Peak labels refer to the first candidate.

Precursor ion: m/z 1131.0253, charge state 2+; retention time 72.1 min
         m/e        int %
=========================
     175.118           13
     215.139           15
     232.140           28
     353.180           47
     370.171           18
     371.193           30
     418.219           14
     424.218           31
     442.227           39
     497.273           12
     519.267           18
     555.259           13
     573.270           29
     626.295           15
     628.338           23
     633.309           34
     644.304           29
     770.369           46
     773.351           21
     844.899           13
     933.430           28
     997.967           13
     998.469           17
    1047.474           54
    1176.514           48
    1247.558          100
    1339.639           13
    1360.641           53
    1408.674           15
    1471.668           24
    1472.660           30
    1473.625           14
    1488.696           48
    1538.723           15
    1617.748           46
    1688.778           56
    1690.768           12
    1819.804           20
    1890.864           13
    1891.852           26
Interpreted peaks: 175.118 y1 +R | 232.140 y2 +G | 418.219 y3 +W | 519.267 y4 +T | 633.309 y5 +N | 770.369 y6 +H | 933.430 y7 +Y | 1047.474 y8 +N | 1176.514 y9 +E | 1247.558 y10 +A | 1360.641 y11 +L | 1488.696 y12 +Q | 1617.748 y13 +E | 1688.778 y14 +A | 844.899 y14²⁺ | 1819.804 y15 +M | 1890.864 y16 +A | 371.193 b3 +ELQ | 442.227 b4 +A | 573.270 b5 +M | 644.304 b6 +A | 773.351 b7 +E | 1471.668 y12-NH3 | 353.180 b3-H2O | 424.218 b4-H2O | 555.259 b5-H2O | 626.295 b6-H2O | 215.139 a2 | 1472.660 y12-NH3 13C | 1891.852 y16 13C
Hits:
* ELQAMAEQLAENYHNTWGR: confident, 99%
Intensity explained: 87%
From protein: Ryanodine receptor 1 (Ryr1, E9PZQ0)
Species: Mus musculus
Precursor neutral mass: 2260.036 Da

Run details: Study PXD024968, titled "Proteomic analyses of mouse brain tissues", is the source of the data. The biological source of the sample is Mus musculus. Proteins were cut into peptides with trypsin. Tandem mass spectra were obtained on Q Exactive HF by means of HCD fragmentation.